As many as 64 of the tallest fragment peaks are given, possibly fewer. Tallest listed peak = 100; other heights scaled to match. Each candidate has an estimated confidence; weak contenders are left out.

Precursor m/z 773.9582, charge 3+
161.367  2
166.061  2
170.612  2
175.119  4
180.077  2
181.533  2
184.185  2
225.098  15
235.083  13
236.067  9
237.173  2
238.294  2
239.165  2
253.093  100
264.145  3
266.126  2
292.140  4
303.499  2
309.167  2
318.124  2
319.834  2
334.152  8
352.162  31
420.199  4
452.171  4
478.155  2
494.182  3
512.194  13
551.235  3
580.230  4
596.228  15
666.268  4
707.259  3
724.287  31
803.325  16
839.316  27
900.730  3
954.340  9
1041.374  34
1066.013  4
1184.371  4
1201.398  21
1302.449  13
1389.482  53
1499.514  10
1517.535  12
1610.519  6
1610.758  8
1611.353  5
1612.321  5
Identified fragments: 175.119 = y(1); 596.228 = y(4); 724.287 = y(5); 839.316 = y(6); 954.340 = y(7); 1041.374 = y(8); 1201.398 = y(9); 1302.449 = y(10); 1389.482 = y(11); 1517.535 = y(12); 253.093 = b(2); 352.162 = b(3); 512.194 = b(4); 666.268 = b(6); 803.325 = b(7); 318.124 = y(2)-NH3; 478.155 = y(3)-NH3; 707.259 = y(5)-NH3; 1184.371 = y(9)-NH3; 235.083 = b(2)-H2O; 334.152 = b(3)-H2O; 494.182 = b(4)-H2O; 551.235 = b(10)-H2O++; 225.098 = a(2); 266.126 = HQ internal; 292.140 = PGH internal; 420.199 = PGHQ internal; 452.171 = C[Carbamidomethyl]PGH internal
Call: DHVC[Carbamidomethyl]PGHQSTC[Carbamidomethyl]SDDQTC[Carbamidomethyl]C[Carbamidomethyl]R
Chance of being right: 0.99
Alternatives: -
PTMs: carbamidomethylation on C4, carbamidomethylation on C11, carbamidomethylation on C17 and carbamidomethylation on C18
Calculated monoisotopic mass: 2318.8521 Da
Order taken from the database: D1-H2, P5-G6, T16-C18

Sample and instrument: The sample was sourced from Schistosoma mansoni. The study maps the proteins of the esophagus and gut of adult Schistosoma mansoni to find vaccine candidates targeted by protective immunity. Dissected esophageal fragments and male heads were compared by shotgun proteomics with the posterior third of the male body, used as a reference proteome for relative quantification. Protease for the digest: trypsin.